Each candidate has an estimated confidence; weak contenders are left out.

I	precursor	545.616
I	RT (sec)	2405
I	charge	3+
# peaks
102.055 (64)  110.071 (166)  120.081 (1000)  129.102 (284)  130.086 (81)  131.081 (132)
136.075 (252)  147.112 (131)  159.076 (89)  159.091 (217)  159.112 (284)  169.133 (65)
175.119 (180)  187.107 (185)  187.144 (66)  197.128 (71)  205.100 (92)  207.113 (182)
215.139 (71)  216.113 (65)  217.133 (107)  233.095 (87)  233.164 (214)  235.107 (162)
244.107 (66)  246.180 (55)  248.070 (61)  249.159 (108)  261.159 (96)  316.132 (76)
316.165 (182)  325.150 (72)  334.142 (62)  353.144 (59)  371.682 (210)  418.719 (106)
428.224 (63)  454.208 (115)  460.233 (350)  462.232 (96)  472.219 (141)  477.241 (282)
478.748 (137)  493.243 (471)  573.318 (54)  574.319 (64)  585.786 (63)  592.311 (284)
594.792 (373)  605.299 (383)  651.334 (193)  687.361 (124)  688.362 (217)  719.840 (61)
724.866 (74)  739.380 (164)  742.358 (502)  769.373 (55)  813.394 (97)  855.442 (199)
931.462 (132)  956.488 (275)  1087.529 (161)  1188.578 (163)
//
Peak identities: 110.071 [imm(H)], 120.081 [imm(F)], 159.112 [a2+], 175.119 [y1+], 187.107 [b2+], 187.144 [LT-CO internal], 197.128 [LT-H2O internal], 205.100 [TM-CO internal], 207.113 [SF-CO internal], 215.139 [LT internal], 233.095 [TM internal], 233.164 [FL-CO internal], 235.107 [SF internal], 261.159 [FL internal], 316.132 [TMT-H2O internal], 316.165 [b3-H2O+], 334.142 [TMT internal], 371.682 [y7++], 428.224 [y8++], 477.241 [y5+], 478.748 [y9++], 585.786 [y11-H2O++], 594.792 [y11++], 605.299 [y6+], 651.334 [y12++], 724.866 [y13++], 742.358 [y7+], 855.442 [y8+], 956.488 [y9+], 1087.529 [y10+], 1188.578 [y11+]
Potential peptides:
1. VSFLTMTLHQGGSTR, probability 99%
Share of listed intensity explained: 58%; Cleavages seen: 10 of 14; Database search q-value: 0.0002; Precursor neutral mass: 1633.826 Da

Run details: The digesting enzyme was trypsin. These spectra were measured on Q Exactive HF-X.